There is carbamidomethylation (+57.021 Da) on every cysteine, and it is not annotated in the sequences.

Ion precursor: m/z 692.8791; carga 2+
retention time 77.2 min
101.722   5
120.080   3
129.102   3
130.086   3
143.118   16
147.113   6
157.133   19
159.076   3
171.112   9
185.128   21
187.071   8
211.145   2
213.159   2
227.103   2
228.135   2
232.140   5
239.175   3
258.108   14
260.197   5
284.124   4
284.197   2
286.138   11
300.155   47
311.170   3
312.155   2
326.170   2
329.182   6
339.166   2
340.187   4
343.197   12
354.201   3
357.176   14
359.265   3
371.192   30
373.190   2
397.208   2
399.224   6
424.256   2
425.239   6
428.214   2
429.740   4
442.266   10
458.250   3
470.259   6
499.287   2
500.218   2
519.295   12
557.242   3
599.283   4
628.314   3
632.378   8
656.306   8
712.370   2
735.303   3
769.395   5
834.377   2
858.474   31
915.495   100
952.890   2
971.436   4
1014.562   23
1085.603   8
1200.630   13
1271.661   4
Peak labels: 147.113 -> y1 +K | 260.197 -> y2 +L | 359.265 -> y3 +V | 519.295 -> y4 +C | 632.378 -> y5 +I | 858.474 -> y7 +PE | 429.740 -> y7++ | 915.495 -> y8 +G | 458.250 -> y8++ | 1014.562 -> y9 +V | 1085.603 -> y10 +A | 1200.630 -> y11 +D | 1271.661 -> y12 +A | 185.128 -> b2 +LA | 300.155 -> b3 +D | 371.192 -> b4 +A | 470.259 -> b5 +V | 129.102 -> y1-H2O | 130.086 -> y1-NH3 | 157.133 -> a2 | 343.197 -> a4 | 442.266 -> a5 | 143.118 -> internal AV-CO | 159.076 -> internal AD-CO | 171.112 -> internal AV | 187.071 -> internal AD | 213.159 -> internal VL | 227.103 -> internal PE | 228.135 -> internal AVG | 258.108 -> internal ADA | 284.124 -> internal GPE | 286.138 -> internal DAV | 340.187 -> internal PEI | 357.176 -> internal ADAV | 373.190 -> internal ICV | 397.208 -> internal GPEI | 500.218 -> internal PEIC | 599.283 -> internal PEICV | 712.370 -> internal PEICVL
Rank 1: LADAVGPEICVLK [secure]
Modified residues: only the fixed ones
Formula: C61H105N15O19S
Error: +0.3 ppm
Matched intensity: 85%
From protein: Uridine 5'-monophosphate synthase (AXG93_977s1020, A0A176WBH2)
Residues: 262-274
Protein's organism: Marchantia polymorpha
Neutral mass: 1383.744 Da

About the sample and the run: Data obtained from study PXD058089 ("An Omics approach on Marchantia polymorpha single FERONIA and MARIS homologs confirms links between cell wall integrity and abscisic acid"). Sampled organism(s): Marchantia polymorpha. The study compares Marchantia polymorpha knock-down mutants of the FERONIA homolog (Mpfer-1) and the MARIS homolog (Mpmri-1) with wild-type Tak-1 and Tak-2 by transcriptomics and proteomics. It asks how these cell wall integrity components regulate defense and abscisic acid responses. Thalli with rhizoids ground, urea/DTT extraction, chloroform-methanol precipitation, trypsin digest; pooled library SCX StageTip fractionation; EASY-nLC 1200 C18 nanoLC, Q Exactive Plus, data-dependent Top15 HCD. Recorded for this sample: run type: fraction series; material: thallus with rhizoids; pooled conditions: Tak-1, Tak-2, Mpfer-1, Mpmri-1; extract: strong cation exchange fractionation; fraction: SCX fraction 5. Digestion of the proteins employed trypsin. Precursors were fragmented using HCD; instrument: Q Exactive Plus.